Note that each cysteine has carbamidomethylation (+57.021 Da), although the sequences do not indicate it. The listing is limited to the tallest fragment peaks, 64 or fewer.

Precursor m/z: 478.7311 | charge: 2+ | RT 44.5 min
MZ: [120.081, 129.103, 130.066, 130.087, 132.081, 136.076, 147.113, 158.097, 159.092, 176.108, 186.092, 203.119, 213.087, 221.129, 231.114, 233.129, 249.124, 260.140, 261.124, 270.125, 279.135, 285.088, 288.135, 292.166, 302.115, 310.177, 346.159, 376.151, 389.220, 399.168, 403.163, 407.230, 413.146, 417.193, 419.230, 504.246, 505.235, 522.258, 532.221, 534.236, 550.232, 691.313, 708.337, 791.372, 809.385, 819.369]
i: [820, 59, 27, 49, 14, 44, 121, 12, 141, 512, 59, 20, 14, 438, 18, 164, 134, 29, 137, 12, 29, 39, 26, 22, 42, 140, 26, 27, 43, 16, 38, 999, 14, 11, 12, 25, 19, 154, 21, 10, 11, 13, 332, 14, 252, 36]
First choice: FTWDPYK
Posterior probability: 99%
Error: +3.8 ppm
Explained intensity: 85%
Cleavages seen: 6 of 6
Protein's organism: Homo sapiens
Neutral mass: 955.448 Da
Stretches of unproven order: none
What each peak is: y3 (407.230), immonium F (120.081), a2 (221.129), y5 (708.337), y6 (809.385), internal-PY-CO (233.129), y4 (522.258), immonium W (159.092), y2 (310.177), internal-PY (261.124), b2 (249.124), y1 (147.113), y1-H2O (129.103), y1-NH3 (130.087), immonium Y (136.076), y3-H2O (389.220), internal-WD (302.115), internal-TWD (403.163), internal-TW-CO (260.140), internal-DPY (376.151), internal-TW (288.135), y5-NH3++ (346.159), y4-H2O (504.246), y2-H2O (292.166), b4-H2O (532.221), y4-NH3 (505.235), b2-H2O (231.114), internal-WDP (399.168), y6-H2O (791.372), internal-DP (213.087), y5-NH3 (691.313), internal-TW-H2O (270.125), b3-H2O (417.193), b4 (550.232)

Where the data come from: The sample was sourced from Homo sapiens. The method of fragmentation was HCD.